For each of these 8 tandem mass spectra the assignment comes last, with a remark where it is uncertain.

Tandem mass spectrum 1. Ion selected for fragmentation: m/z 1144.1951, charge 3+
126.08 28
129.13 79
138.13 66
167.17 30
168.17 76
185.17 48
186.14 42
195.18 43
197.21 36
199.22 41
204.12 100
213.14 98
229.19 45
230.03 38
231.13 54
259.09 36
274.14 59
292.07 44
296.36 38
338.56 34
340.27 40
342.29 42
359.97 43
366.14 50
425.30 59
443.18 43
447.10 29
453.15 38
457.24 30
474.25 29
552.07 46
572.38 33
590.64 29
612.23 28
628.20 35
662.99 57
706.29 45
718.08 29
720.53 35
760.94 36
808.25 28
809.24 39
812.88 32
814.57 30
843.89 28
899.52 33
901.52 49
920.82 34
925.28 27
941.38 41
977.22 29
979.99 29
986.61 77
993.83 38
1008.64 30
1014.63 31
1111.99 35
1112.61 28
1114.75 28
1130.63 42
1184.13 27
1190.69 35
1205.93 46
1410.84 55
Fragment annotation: none made
What it could be: no reliable match
Neutral mass: 3429.563 Da

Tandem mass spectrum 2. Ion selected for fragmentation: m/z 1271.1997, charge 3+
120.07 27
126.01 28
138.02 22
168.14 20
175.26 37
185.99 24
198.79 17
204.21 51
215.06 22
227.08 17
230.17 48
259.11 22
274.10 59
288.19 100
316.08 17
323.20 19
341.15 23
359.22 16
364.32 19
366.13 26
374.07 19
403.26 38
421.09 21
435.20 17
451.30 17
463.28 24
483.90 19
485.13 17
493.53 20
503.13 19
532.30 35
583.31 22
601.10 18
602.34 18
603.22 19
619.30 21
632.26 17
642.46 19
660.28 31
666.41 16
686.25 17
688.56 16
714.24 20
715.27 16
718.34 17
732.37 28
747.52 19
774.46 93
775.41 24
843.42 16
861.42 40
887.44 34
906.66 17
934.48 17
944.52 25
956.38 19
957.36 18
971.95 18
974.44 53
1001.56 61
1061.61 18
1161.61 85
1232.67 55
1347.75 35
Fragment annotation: 288.19 [y2], 774.46 [y6], 1161.61 [y9], 1001.56 [y8], 1232.67 [y10], 974.44 [b8], 230.17 [b2], 861.42 [b7], 403.26 [y3], 175.26 [y1], 532.30 [y4], 1347.75 [y11], 887.44 [y7], 660.28 [y5], 732.37 [b6], 120.07 [Imm-F], 775.41 [y6 isotope], 341.15 [b3-H2O], 714.24 [b6-H2O], 603.22 [b5], 642.46 [y5-H2O], 956.38 [b8-H2O], 1061.61 [b9], 843.42 [b7-H2O], 359.22 [b3]
What it could be: {"TQEDEEEISTSPGVSEFVS[Phospho]DAFDAC[Carbamidomethyl]NLNQEDLR": "45%", "TQEDEEEISTSPGVS[Phospho]EFVSDAFDAC[Carbamidomethyl]NLNQEDLR": "25%", "TQEDEEEISTS[Phospho]PGVSEFVSDAFDAC[Carbamidomethyl]NLNQEDLR": "25%"}
The site of the modification is ambiguous.
Taxon: Homo sapiens
Neutral mass: 3810.577 Da

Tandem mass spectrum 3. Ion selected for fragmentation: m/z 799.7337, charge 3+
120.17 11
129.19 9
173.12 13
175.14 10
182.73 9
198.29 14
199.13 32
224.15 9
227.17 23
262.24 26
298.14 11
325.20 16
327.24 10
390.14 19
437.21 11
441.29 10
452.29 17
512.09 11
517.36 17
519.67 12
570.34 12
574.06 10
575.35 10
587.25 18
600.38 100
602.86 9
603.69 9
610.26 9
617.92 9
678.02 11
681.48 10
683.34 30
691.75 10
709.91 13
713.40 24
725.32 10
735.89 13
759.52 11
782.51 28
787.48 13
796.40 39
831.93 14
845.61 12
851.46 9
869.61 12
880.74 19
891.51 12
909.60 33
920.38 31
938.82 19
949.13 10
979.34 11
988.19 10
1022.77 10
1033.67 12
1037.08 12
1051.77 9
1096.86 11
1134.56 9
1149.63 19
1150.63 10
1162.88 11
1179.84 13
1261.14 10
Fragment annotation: 600.38 [y5], 796.40 [b9], 909.60 [b10], 199.13 [a2], 782.51 [y7-H3PO4], 262.24 [y2], 713.40 [y6], 227.17 [b2], 1149.63 [y10-H3PO4], 390.14 [y3], 1037.08 [y20-H3PO4++], 891.51 [b10-H2O], 869.61 [y8-H3PO4], 845.61 [y15-H3PO4++], 759.52 [b15++], 512.09 [b11++], 175.14 [y1], 1022.77 [b11], 681.48 [b8], 1134.56 [y9], 610.26 [b7]
What it could be: {"LLGPSAAADILQLS[Phospho]SS[Phospho]LPLQSR": "65%", "LLGPSAAADILQLSS[Phospho]S[Phospho]LPLQSR": "25%", "LLGPSAAADILQLS[Phospho]S[Phospho]SLPLQSR": "10%"}
The site of the modification is ambiguous.
Taxon: Homo sapiens
Neutral mass: 2396.179 Da

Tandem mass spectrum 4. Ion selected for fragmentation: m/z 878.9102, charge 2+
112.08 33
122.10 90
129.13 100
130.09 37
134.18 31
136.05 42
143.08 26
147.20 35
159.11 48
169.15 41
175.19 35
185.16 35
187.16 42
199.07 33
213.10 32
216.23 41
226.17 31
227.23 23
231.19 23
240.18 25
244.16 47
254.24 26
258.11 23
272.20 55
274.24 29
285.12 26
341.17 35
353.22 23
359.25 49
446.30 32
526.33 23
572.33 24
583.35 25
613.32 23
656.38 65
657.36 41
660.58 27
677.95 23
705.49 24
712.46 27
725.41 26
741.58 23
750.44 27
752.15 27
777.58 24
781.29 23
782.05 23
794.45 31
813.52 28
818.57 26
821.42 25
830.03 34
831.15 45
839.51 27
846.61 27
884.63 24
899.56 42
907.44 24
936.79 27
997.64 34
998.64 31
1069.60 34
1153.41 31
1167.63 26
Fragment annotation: 656.38 [y6], 272.20 [y2], 359.25 [y3], 159.11 [a2], 187.16 [b2], 899.56 [y9-H3PO4], 169.15 [b2-H2O], 175.19 [y1], 830.03 [prec-H3PO4++], 997.64 [y9], 1069.60 [y11-H3PO4], 446.30 [y4], 274.24 [b3], 725.41 [y7-H3PO4], 254.24 [y2-H2O], 1167.63 [y11], 572.33 [b7-H2O]
What it could be: {"SVSGASTGLSSS[Phospho]PLSSPR": "70%", "SVSGASTGLS[Phospho]SSPLSSPR": "20%", "SVSGASTGLSS[Phospho]SPLSSPR": "5%"}
The site of the modification is ambiguous.
Taxon: Homo sapiens
Neutral mass: 1755.806 Da

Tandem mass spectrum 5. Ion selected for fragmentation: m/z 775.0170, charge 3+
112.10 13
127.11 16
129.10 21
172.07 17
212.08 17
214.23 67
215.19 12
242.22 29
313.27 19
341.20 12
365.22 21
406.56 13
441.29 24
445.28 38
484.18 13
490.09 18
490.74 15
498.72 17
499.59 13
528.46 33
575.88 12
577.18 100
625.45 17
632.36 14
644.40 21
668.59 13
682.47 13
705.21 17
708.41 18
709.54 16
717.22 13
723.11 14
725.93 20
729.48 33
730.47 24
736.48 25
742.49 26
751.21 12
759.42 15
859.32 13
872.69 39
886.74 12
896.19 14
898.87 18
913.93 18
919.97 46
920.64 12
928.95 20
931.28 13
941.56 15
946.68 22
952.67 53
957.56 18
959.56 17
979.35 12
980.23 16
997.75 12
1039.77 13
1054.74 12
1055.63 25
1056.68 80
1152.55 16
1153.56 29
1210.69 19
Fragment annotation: 577.18 [y11++], 1056.68 [y10], 214.23 [a2], 872.69 [y8], 445.28 [y4], 1153.56 [y11], 242.22 [b2], 644.40 [y6], 1210.69 [y12], 959.56 [y9], 625.45 [b11-H2O++], 1152.55 [b10-H2O], 759.42 [y7], 941.56 [y9-H2O]
What it could be: {"QLS[Phospho]HDHESVGPPSLDAQPNSK": "60%", "QLSHDHES[Phospho]VGPPSLDAQPNSK": "35%"}
The site of the modification is ambiguous.
Taxon: Homo sapiens
Neutral mass: 2322.029 Da

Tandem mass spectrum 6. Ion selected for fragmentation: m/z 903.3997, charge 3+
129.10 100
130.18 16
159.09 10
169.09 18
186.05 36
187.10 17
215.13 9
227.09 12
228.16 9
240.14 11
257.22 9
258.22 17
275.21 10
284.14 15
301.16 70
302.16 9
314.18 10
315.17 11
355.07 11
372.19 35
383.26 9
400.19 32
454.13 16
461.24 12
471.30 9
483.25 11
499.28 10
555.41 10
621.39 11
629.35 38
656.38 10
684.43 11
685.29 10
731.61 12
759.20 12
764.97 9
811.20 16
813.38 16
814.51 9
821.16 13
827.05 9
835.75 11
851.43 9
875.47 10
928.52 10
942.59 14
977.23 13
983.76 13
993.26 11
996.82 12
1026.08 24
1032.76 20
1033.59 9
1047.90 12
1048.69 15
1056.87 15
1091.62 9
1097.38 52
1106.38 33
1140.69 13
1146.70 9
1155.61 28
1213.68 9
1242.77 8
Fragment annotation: none made
What it could be: unidentified
Neutral mass: 2707.177 Da

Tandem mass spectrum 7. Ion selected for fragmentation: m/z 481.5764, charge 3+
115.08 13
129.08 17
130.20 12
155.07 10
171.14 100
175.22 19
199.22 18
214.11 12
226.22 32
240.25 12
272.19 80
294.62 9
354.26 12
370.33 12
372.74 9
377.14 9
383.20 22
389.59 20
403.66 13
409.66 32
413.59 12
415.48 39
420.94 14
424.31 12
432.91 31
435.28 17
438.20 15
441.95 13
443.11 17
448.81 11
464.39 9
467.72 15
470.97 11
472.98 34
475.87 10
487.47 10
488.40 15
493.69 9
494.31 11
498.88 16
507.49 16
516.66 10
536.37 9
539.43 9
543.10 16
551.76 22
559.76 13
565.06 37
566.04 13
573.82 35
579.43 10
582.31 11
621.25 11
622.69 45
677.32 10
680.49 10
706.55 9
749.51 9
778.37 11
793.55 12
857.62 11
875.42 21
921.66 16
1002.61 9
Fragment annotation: 171.14 [a2], 272.19 [y2], 622.69 [y10++], 573.82 [y10-H3PO4++ or y9++], 389.59 [y6++], 175.22 [y1], 199.22 [b2], 424.31 [b4], 778.37 [y6], 579.43 [y5-H3PO4], 677.32 [y5], 475.87 [prec-H2O+++]
What it could be: {"VVPQQITHTS[Phospho]PR": "90%", "VVPQQITHT[Phospho]SPR": "10%"}
The site of the modification is ambiguous.
Calculated monoisotopic mass: 1441.7079 Da
Taxon: Homo sapiens
Neutral mass: 1441.707 Da

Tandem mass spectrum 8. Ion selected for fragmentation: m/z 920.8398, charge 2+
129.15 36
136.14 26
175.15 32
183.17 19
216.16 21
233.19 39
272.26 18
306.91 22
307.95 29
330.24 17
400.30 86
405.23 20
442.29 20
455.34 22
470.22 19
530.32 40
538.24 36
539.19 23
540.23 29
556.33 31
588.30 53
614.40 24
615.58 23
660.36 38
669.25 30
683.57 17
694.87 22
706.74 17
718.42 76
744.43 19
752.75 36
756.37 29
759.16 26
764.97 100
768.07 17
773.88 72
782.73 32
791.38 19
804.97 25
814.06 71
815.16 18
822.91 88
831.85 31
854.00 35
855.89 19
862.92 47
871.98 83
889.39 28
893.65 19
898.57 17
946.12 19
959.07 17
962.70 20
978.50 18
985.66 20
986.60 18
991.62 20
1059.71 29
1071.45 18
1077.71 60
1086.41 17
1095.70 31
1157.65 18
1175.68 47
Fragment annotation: 400.30 [y3], 871.98 [prec-H3PO4++], 718.42 [y12++], 1077.71 [y10-H3PO4], 588.30 [y10++], 1175.68 [y10], 175.15 [y1], 556.33 [y5-H3PO4], 307.95 [b3-H3PO4], 756.37 [y7-H3PO4], 889.39 [b8-H3PO4], 136.14 [Imm-Y], 991.62 [y8], 405.23 [b4-H3PO4], 893.65 [y8-H3PO4], 1157.65 [y10-H2O]
What it could be: {"S[Phospho]AS[Phospho]PYPSHSLSS[Phospho]PQR": "70%", "S[Phospho]AS[Phospho]PYPSHSLS[Phospho]SPQR": "15%", "S[Phospho]AS[Phospho]PYPSHS[Phospho]LSSPQR": "10%"}
The site of the modification is ambiguous.
Taxon: Homo sapiens
Neutral mass: 1839.665 Da

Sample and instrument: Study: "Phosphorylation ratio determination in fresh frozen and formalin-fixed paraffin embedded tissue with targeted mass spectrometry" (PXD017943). The origin of the sample is Homo sapiens. Analysis was carried out on Orbitrap Fusion Lumos. Fragment tolerance: 0.5 m/z.